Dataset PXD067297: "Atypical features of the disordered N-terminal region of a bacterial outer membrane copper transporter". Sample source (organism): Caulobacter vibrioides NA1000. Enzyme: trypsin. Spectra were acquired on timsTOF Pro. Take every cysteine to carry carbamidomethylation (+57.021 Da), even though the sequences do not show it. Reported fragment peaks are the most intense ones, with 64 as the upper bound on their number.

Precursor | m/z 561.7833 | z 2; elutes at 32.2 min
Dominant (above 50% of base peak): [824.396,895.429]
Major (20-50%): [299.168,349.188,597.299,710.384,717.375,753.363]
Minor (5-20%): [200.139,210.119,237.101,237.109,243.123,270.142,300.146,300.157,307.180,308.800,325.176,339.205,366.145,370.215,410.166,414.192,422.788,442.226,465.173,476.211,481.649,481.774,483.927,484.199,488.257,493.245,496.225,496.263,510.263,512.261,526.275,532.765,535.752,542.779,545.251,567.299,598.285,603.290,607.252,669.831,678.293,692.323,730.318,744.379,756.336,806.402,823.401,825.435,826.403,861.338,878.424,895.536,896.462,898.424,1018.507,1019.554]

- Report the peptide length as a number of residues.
  Residues: 11.

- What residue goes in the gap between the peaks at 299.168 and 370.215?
  Delta = 71.047; match: alanine (A) (residue mass 71.037).

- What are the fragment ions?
  349.188 y3, 496.263 y4, 567.299 y5, 753.363 y7, 824.396 y8, 895.429 y9, 299.168 b3, 370.215 b4, 806.402 y8-H2O, 878.424 y9-NH3, 200.139 a2

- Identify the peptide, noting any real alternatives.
  NLAAADAFMAK
Estimated probability: 99%

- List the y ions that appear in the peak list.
  y3, y4, y5, y7, y8 and y9.